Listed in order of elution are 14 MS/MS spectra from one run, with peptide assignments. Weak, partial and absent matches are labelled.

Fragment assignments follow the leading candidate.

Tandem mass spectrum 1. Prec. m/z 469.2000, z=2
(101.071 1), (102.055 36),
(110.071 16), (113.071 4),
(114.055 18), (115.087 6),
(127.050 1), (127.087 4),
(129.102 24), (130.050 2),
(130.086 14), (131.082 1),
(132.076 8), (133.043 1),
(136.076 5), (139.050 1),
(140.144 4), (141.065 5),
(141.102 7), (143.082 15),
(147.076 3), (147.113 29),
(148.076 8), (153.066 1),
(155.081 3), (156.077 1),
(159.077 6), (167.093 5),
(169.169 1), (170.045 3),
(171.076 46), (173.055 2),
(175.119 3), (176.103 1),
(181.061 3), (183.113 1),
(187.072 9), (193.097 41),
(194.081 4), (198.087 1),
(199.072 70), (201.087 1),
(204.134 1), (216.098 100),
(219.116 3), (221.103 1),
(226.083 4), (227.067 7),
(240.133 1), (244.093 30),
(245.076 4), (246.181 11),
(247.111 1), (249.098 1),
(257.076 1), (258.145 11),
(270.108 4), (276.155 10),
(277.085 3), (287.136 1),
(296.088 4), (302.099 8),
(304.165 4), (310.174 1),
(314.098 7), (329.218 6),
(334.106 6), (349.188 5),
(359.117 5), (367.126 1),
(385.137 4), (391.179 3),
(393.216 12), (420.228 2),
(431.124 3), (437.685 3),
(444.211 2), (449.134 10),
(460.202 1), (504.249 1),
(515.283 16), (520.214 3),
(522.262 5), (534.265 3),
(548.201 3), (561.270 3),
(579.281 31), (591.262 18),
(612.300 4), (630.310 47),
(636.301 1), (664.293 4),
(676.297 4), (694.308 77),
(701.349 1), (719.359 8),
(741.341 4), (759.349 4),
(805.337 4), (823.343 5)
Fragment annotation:
147.11,y1 +K
246.18,y2 +V
393.22,y3 +M(ox)
522.26,y4 +E
579.28,y5 +G
694.31,y6 +D
823.34,y7 +E
244.09,b2 +(cam)-GE
359.12,b3 +D
129.10,y1-H2O
130.09,y1-NH3
329.22,y3-CH4SO
504.25,y4-H2O
515.28,y5-CH4SO
561.27,y5-H2O
630.31,y6-CH4SO
676.30,y6-H2O
759.35,y7-CH4SO
805.34,y7-H2O
226.08,b2-H2O
216.10,a2
302.10,internal-EDG
334.11,internal-GEM(ox)
449.13,internal-DGEM(ox)
102.06,immonium E
First choice: (cam)-GEDGEM(ox)VK (prob. 40%)

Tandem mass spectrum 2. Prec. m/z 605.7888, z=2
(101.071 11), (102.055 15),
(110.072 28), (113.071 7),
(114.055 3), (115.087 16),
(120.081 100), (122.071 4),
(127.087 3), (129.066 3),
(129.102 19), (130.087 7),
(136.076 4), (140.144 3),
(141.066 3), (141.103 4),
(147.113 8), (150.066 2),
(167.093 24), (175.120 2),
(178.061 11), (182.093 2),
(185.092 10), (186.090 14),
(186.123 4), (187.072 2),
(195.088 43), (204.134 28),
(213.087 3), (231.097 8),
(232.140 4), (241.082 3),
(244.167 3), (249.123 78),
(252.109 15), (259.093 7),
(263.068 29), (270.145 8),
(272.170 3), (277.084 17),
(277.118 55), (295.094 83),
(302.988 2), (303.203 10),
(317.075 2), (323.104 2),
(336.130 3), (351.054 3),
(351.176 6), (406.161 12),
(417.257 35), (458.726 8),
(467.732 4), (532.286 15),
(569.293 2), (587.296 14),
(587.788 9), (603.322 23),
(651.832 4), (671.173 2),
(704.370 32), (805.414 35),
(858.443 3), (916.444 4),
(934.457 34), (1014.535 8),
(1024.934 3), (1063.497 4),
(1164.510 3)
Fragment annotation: -
First choice: no peptide assigned

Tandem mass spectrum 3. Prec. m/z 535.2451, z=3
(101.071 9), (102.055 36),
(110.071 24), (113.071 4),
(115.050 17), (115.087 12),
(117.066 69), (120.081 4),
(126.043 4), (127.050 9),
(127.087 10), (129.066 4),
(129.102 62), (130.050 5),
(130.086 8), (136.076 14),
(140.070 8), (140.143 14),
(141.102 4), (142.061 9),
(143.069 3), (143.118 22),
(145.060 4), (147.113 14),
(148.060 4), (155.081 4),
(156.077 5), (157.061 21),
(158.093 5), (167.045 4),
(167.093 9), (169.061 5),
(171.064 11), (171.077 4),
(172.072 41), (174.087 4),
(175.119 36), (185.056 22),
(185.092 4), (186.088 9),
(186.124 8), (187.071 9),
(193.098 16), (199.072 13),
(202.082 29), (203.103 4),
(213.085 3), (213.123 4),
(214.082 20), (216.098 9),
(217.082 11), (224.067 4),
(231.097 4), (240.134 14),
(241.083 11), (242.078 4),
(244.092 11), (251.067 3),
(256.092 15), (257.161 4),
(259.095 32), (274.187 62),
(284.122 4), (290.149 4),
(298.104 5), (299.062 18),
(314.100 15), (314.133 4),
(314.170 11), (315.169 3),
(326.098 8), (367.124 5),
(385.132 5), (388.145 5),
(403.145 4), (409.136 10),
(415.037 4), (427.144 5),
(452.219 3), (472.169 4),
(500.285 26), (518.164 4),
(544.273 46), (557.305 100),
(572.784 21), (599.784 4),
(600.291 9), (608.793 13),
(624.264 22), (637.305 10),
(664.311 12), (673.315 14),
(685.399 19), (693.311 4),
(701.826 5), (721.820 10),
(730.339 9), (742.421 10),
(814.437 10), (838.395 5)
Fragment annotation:
175.12,y1 +R
274.19,y2 +V
500.29,y4 +PE
557.31,y5 +G
685.40,y6 +K
814.44,y7 +E
544.27,y10++ +GSE
608.79,y11++ +E
673.32,y12++ +E
730.34,y13++ +N
145.06,b1 +(cam)-S
388.15,b3 +NE
158.09,y1-NH3
257.16,y2-NH3
599.78,y11-H2O++
664.31,y12-H2O++
721.82,y13-NH3++
242.08,b2-NH3
117.07,a1
284.12,internal-GPE
315.17,internal-EKG
403.15,internal-EEGS
102.06,immonium E
First choice: (cam)-SNEEGSEEKGPEVR (prob. 40%); or SNEEGSE(cam)EKGPEVR (prob. 15%); or SNE(cam)EGSEEKGPEVR (prob. 15%)
The doubt is over which residue is modified.

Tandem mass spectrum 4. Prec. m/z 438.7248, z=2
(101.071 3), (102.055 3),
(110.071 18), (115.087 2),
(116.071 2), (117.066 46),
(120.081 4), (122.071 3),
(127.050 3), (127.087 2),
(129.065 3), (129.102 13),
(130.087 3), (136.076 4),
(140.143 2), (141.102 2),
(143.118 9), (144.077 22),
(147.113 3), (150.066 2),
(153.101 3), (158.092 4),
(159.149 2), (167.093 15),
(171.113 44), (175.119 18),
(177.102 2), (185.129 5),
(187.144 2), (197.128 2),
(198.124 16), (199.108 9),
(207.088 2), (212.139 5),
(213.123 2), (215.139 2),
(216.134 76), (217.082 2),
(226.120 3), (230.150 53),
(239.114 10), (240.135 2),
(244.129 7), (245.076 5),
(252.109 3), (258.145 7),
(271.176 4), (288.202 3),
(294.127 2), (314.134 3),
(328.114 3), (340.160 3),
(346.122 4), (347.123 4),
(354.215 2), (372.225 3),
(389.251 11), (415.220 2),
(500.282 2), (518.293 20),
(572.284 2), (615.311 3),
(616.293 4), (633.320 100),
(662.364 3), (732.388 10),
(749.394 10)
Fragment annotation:
175.12,y1 +R
288.20,y2 +L
389.25,y3 +T
518.29,y4 +E
633.32,y5 +D
732.39,y6 +V
244.13,b2 +(cam)-SV
158.09,y1-NH3
271.18,y2-NH3
372.23,y3-NH3
500.28,y4-H2O
615.31,y5-H2O
616.29,y5-NH3
226.12,b2-H2O
117.07,a1
216.13,a2
187.14,internal-TL-CO
197.13,internal-TL-H2O
215.14,internal-TL
217.08,internal-DE-CO
245.08,internal-DE
328.11,internal-DET-H2O
346.12,internal-DET
102.06,immonium E
First choice: (cam)-SVDETLR (prob. 85%)
Elemental formula: C35H61N11O15
Bonds covered: 6 of 6

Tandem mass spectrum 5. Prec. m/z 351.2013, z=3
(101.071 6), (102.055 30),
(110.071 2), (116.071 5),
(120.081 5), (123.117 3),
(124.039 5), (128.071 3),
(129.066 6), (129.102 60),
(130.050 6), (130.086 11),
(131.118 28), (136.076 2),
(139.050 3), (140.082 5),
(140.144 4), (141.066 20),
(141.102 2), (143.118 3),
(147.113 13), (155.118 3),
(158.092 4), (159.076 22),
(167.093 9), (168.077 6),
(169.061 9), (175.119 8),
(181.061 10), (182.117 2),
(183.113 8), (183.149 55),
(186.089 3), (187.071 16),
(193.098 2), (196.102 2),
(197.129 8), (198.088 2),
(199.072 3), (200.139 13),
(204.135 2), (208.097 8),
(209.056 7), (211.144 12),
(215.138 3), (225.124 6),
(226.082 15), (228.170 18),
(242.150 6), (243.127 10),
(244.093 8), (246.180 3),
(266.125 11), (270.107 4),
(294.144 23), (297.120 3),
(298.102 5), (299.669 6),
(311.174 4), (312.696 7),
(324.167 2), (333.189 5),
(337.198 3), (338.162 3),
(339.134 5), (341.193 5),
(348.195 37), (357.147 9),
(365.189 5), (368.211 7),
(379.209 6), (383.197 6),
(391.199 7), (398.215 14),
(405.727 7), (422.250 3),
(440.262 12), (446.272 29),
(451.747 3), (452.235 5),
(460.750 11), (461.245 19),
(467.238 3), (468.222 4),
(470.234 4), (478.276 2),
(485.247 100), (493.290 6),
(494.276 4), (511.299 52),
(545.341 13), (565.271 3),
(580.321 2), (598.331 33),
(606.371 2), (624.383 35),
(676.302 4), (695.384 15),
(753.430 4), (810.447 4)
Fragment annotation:
147.11,y1 +K
246.18,y2 +V
440.26,y3 +H(cam)
511.30,y4 +A
624.38,y5 +I
312.70,y5++
753.43,y6 +E
810.45,y7 +G
405.73,y7++
242.15,b2 +LQ
129.10,y1-H2O
130.09,y1-NH3
228.17,y2-H2O
422.25,y3-H2O
493.29,y4-H2O
494.28,y4-NH3
368.21,y6-H2O++
460.75,y8-H2O++
461.25,y8-NH3++
225.12,b2-NH3
101.07,immonium Q
102.06,immonium E
110.07,immonium H
First choice: LQGEIAH(cam)VK (prob. 90%)
Elemental formula: C46H78N14O14
Bonds covered: 7 of 8
Protein match: Keratin, type II cytoskeletal 2 epidermal (KRT2, P35908)
Taxon: Homo sapiens

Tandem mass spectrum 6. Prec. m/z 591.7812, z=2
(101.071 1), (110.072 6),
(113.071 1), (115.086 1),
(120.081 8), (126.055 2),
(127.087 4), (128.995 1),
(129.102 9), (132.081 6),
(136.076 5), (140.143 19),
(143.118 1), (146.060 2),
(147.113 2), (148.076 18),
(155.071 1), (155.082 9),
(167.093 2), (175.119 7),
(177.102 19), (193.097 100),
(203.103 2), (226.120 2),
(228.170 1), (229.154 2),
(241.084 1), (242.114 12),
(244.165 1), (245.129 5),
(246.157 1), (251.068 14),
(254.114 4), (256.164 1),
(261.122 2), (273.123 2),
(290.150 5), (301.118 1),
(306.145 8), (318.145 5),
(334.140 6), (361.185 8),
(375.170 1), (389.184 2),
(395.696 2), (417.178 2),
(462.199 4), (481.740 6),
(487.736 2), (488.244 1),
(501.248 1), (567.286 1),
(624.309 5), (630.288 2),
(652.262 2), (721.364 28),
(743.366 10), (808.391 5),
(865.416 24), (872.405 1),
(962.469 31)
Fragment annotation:
175.12,y1 +R
246.16,y2 +A
567.29,y5 +SYA
624.31,y6 +G
721.36,y7 +P
361.19,y7++
808.39,y8 +S
865.42,y9 +G
962.47,y10 +P
481.74,y10++
318.15,b2 +(cam)-YP
375.17,b3 +G
462.20,b4 +S
395.70,y8-H2O++
193.10,a1
290.15,a2
127.09,internal-PG-CO
155.08,internal-PG
242.11,internal-PGS
306.15,internal-YAA
136.08,immonium Y
First choice: (cam)-YPGSPGSYAAR (prob. 85%)
Elemental formula: C52H75N15O17
Bonds covered: 8 of 10
Protein match: Glutaminyl-peptide cyclotransferase (QPCT, Q16769)
Taxon: Homo sapiens

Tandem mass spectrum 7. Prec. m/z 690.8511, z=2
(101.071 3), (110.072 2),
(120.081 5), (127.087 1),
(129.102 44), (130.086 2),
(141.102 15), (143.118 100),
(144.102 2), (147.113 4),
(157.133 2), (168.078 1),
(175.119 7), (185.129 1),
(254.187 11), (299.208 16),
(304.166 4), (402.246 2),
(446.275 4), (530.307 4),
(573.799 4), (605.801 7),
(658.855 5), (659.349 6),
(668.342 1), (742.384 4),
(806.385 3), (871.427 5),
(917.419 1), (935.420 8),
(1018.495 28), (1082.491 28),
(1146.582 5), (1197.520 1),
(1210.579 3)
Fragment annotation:
175.12,y1 +R
402.25,y3 +NL
530.31,y4 +Q
659.35,y5 +E
806.39,y6 +M(ox)
935.42,y7 +E
1082.49,y8 +F
1210.58,y9 +K
605.80,y9++
299.21,b2 +(cam)-IK
446.28,b3 +F
742.38,y6-CH4SO
871.43,y7-CH4SO
917.42,y7-H2O
1018.50,y8-CH4SO
573.80,y9-CH4SO++
143.12,a1
658.86,p-CH4SO++
101.07,immonium Q
120.08,immonium F
First choice: (cam)-IKFEM(ox)EQNLR (prob. 85%)
Elemental formula: C59H97N17O19S
Bonds covered: 8 of 9
Protein match: Keratin, type I cytoskeletal 9 (KRT9, P35527)
Taxon: Homo sapiens

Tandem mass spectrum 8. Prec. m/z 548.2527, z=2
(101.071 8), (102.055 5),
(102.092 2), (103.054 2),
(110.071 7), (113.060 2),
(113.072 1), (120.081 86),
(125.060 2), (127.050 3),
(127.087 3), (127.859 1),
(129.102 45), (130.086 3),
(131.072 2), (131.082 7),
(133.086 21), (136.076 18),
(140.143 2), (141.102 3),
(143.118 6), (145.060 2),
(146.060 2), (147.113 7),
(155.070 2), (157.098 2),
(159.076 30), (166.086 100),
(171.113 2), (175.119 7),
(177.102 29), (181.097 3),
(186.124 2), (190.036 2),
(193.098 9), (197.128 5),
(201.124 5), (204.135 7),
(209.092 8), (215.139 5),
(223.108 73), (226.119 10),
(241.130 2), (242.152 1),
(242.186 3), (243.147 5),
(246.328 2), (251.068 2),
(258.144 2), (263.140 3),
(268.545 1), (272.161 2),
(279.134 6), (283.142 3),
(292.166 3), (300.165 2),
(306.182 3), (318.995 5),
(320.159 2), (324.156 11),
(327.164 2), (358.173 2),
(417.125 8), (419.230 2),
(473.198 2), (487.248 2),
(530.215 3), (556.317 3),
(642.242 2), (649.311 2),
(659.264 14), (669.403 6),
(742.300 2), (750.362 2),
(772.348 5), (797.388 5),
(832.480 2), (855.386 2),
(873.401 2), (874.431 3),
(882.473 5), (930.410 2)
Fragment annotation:
166.09,y1 +F
223.11,y2 +G
324.16,y3 +T
243.15,b2 +NK
358.17,b3 +D
473.20,b4 +D
659.26,b5 +E(cam)
772.35,b6 +L
873.40,b7 +T
930.41,b8 +G
419.23,y4-H2O
226.12,b2-NH3
642.24,b5-NH3
855.39,b7-H2O
131.08,internal-TG-CO
159.08,internal-TG
197.13,internal-LT-H2O
215.14,internal-LT
272.16,internal-LTG
417.13,internal-DDE(cam)
120.08,immonium F
First choice: NKDDE(cam)LTGF (prob. 65%); or NKDD(cam)ELTGF (prob. 10%)
The doubt is over which residue is modified.

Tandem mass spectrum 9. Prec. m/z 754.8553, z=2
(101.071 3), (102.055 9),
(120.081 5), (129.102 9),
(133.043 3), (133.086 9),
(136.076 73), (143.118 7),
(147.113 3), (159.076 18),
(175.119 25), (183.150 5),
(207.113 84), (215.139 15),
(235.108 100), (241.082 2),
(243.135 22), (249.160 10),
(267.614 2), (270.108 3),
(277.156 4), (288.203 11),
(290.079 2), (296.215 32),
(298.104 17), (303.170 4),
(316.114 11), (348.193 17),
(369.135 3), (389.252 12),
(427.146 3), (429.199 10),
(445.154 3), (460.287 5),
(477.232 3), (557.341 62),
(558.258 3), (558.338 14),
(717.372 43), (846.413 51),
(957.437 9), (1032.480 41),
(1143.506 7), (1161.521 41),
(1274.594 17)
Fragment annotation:
175.12,y1 +R
288.20,y2 +L
389.25,y3 +T
460.29,y4 +A
557.34,y5 +P
717.37,y6 +C(cam)
846.41,y7 +E
1032.48,y8 +E(cam)
1161.52,y9 +E
1274.59,y10 +L
235.11,b2 +AY
348.19,b3 +L
477.23,b4 +E
1143.51,y9-H2O
207.11,a2
215.14,internal-TL
243.14,internal-LE
249.16,internal-YL-CO
277.16,internal-YL
290.08,internal-EC(cam)
298.10,internal-EE(cam)-H2O
316.11,internal-EE(cam)
427.15,internal-EE(cam)E-H2O
429.20,internal-LEE(cam)
445.15,internal-EE(cam)E
102.06,immonium E
133.04,immonium C(cam)
136.08,immonium Y
First choice: AYLEE(cam)EC(cam)PATLR (prob. 75%)

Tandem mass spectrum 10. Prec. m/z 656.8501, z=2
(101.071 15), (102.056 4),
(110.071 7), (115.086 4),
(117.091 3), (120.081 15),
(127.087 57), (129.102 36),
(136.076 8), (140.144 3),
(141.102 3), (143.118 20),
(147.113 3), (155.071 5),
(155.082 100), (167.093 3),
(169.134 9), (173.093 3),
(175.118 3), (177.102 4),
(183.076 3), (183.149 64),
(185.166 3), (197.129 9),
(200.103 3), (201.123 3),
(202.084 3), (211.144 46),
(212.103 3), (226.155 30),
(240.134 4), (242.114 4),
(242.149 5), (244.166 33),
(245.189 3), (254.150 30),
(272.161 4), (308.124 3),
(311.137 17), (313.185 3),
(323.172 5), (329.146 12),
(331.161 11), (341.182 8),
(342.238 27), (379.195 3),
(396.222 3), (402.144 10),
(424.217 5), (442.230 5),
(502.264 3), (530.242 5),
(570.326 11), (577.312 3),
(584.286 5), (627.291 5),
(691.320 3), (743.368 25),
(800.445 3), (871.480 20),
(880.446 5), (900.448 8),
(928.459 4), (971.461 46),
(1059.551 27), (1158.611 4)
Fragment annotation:
245.19,y2 +II
342.24,y3 +P
502.26,y4 +C(cam)
743.37,y7 +PGS
871.48,y8 +K
1059.55,y10 +ST
1158.61,y11 +V
155.08,b2 +GP
254.15,b3 +V
341.18,b4 +S
442.23,b5 +T
570.33,b6 +K
971.46,b10
323.17,b4-H2O
424.22,b5-H2O
127.09,a2
226.16,a3
313.19,a4
169.13,internal-PV-CO
183.15,internal-PI-CO
197.13,internal-PV
211.14,internal-PI
242.11,internal-PGS
402.14,internal-PGSC(cam)
First choice: GPVSTKPGSC(cam)PII (prob. 99%)
Elemental formula: C57H97N15O18S
Bonds covered: 8 of 12
Protein match: Elafin (PI3, P19957)
Taxon: Homo sapiens

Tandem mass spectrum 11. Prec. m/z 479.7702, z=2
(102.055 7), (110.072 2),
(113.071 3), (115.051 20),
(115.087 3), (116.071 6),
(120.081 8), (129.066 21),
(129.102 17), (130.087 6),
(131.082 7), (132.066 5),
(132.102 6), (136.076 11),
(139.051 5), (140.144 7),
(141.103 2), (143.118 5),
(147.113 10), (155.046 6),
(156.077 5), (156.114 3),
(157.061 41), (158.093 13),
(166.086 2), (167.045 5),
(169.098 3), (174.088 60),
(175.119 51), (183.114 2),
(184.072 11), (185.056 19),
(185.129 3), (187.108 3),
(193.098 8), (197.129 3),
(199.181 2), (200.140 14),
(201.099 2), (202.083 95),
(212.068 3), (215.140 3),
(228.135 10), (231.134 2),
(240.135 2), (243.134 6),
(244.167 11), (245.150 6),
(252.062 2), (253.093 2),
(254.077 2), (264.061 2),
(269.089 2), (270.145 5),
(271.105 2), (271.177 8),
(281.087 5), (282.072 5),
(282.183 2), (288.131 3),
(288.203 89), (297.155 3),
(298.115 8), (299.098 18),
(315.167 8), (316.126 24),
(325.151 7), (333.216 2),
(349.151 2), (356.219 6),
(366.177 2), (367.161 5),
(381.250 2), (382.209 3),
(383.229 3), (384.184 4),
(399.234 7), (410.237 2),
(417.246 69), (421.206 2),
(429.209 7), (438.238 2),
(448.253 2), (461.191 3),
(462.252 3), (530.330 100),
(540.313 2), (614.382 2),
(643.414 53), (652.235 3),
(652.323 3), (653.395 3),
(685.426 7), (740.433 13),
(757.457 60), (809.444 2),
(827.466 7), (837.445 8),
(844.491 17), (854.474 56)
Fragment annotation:
175.12,y1 +R
288.20,y2 +I
417.25,y3 +E
530.33,y4 +L
643.41,y5 +L
757.46,y6 +N
844.49,y7 +S
202.08,b2 +NS
316.13,b3 +N
429.21,b4 +L
158.09,y1-NH3
271.18,y2-NH3
399.23,y3-H2O
740.43,y6-NH3
827.47,y7-NH3
184.07,b2-H2O
185.06,b2-NH3
298.12,b3-H2O
299.10,b3-NH3
174.09,a2
288.13,a3
200.14,internal-NL-CO
215.14,internal-LE-CO
228.14,internal-NL
243.13,internal-LE
297.16,internal-SNL-H2O
315.17,internal-SNL
356.22,internal-LLE
102.06,immonium E
First choice: NSNLLEIR (prob. 99%)
Elemental formula: C40H71N13O14
Bonds covered: 7 of 7
Protein match: Desmoglein-1 (DSG1, Q02413)
Taxon: Homo sapiens

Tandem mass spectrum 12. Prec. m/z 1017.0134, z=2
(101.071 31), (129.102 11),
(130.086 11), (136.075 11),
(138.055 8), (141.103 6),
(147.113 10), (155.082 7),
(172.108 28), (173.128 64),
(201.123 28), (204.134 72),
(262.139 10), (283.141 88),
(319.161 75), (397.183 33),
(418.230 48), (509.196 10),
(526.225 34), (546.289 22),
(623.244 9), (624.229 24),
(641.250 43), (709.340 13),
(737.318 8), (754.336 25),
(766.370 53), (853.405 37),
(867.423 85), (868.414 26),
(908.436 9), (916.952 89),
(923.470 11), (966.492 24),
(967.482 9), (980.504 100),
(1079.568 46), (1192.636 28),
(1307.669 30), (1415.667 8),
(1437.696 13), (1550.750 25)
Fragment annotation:
147.11,y1 +K
319.16,y2 +D(cam)
418.23,y3 +V
546.29,y4 +Q
709.34,y5 +Y
766.37,y6 +G
867.42,y7 +T
980.50,y8 +L
1079.57,y9 +V
1192.64,y10 +L
1307.67,y11 +D
1550.75,y13 +NE
868.41,y15++ +GQ
916.95,y16++ +P
201.12,b2 +SL
129.10,y1-H2O
130.09,y1-NH3
908.44,y16-NH3++
173.13,a2
155.08,internal-PG
283.14,internal-PGQ
397.18,internal-PGQN
526.23,internal-PGQNE
641.25,internal-PGQNED
101.07,immonium Q
136.08,immonium Y
First choice: SLPGQNEDLVLTGYQVD(cam)K (prob. 70%)

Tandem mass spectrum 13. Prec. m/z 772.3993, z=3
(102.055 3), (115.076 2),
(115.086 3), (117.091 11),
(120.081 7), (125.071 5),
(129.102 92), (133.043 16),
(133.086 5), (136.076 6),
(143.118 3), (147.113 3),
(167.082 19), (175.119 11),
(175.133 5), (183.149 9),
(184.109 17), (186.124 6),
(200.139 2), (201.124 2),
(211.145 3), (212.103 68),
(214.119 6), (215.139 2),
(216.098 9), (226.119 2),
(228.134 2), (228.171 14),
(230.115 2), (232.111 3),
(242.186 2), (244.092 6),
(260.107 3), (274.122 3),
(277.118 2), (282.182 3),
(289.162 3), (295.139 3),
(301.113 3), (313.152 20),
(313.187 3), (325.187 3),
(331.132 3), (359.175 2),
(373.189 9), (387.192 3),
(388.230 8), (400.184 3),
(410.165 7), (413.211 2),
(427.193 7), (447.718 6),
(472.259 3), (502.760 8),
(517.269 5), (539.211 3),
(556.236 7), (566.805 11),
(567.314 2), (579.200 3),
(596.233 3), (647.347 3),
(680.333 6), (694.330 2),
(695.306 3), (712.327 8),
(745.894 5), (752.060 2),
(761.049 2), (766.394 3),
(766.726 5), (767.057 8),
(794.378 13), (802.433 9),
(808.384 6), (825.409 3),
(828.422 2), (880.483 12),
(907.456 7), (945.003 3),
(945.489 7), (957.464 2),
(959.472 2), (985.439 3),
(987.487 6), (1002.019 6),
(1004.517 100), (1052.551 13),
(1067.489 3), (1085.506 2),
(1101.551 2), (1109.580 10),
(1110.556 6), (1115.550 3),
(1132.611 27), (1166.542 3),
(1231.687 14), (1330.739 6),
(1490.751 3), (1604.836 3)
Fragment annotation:
175.12,y1 +R
289.16,y2 +N
388.23,y3 +V
517.27,y4 +E
680.33,y5 +Y
794.38,y6 +N
907.46,y7 +L
1004.52,y8 +P
502.76,y8++
1132.61,y9 +K
566.81,y9++
1231.69,y10 +V
1330.74,y11 +V
745.89,y12++ +C(cam)
802.43,y13++ +L
880.48,y15++ +GV
945.00,y16++ +E
1002.02,y17++ +N
1052.55,y18++ +T
1109.58,y19++ +N
212.10,b2 +PN
313.15,b3 +T
427.19,b4 +N
556.24,b5 +E
712.33,b7 +GV
825.41,b8 +L
985.44,b9 +C(cam)
987.49,y8-NH3
295.14,b3-H2O
410.17,b4-NH3
539.21,b5-NH3
596.23,b6-NH3
695.31,b7-NH3
808.38,b8-NH3
1067.49,b10-NH3
1166.54,b11-NH3
184.11,a2
766.39,p-H2O+++
766.73,p-NH3+++
183.15,internal-PL-CO
186.12,internal-VN-CO
200.14,internal-LN-CO
211.15,internal-PL
214.12,internal-VN
216.10,internal-NT
228.13,internal-LN
228.17,internal-VK
232.11,internal-C(cam)V-CO
244.09,internal-NE
260.11,internal-C(cam)V
274.12,internal-LC(cam)
301.11,internal-NEG
325.19,internal-PLN
359.18,internal-C(cam)VV
373.19,internal-VLC(cam)
400.18,internal-NEGV
472.26,internal-VLC(cam)V
102.06,immonium E
133.04,immonium C(cam)
136.08,immonium Y
767.06,p-NH3+++ 13C
First choice: PNTNEGVLC(cam)VVKPLNYEVNR (prob. 99%)
Elemental formula: C100H163N29O32S
Bonds covered: 18 of 19
Protein match: Desmocollin-1 (DSC1, Q08554)
Taxon: Homo sapiens

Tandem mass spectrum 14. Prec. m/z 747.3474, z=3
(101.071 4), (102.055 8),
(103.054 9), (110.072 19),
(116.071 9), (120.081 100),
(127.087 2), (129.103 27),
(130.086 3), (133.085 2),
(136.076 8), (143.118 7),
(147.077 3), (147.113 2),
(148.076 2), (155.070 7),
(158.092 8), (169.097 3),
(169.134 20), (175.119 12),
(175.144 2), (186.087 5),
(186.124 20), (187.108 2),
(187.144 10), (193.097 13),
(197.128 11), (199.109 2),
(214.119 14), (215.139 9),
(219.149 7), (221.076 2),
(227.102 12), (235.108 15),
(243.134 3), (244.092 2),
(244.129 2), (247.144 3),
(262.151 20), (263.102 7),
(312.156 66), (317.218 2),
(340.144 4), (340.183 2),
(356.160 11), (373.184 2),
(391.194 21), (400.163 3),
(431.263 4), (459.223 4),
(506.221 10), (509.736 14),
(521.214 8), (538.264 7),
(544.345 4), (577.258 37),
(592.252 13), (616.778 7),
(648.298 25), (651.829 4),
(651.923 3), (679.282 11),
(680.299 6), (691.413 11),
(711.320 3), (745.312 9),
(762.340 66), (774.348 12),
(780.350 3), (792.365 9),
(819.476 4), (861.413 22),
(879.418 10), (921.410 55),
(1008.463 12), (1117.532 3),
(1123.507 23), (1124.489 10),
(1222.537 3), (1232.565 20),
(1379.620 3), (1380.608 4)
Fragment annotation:
175.12,y1 +R
262.15,y2 +S
391.19,y3 +E
506.22,y4 +D
577.26,y5 +A
648.30,y6 +A
762.34,y7 +N
861.41,y8 +V
1008.46,y9 +F
1123.51,y10 +D
521.21,b3 +(cam)-YYH
592.25,b4 +A
679.28,b5 +S
340.14,b5++
792.37,b6 +L
921.41,b7 +E
509.74,b8++ +P
1117.53,b9 +V
1232.57,b10 +D
616.78,b10++
1379.62,b11 +F
158.09,y1-NH3
373.18,y3-H2O
745.31,y7-NH3
774.35,b6-H2O
193.10,a1
356.16,a2
169.13,internal-PV-CO
186.09,internal-NA
186.12,internal-VN-CO
197.13,internal-PV
199.11,internal-EP-CO
214.12,internal-VN
215.14,internal-LE-CO
219.15,internal-FV-CO
227.10,internal-EP
235.11,internal-DF-CO
243.13,internal-LE
247.14,internal-FV
263.10,internal-DF
312.16,internal-PVD
459.22,internal-PVDF
102.06,immonium E
110.07,immonium H
120.08,immonium F
136.08,immonium Y
First choice: (cam)-YYHASLEPVDFVNAADESR (prob. 45%); or YYH(cam)ASLEPVDFVNAADESR (prob. 25%)
The doubt is over which residue is modified.

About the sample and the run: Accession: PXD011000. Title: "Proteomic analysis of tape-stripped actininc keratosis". Material from Homo sapiens was analysed. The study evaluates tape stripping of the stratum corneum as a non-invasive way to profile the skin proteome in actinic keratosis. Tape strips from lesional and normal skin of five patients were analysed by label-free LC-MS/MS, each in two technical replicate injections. Conditions of this sample: material: skin stratum corneum (tape strip); clinical group: actinic keratosis lesion. Proteolytic enzyme: trypsin. Peptides were fragmented with HCD and the spectra were recorded on Q Exactive.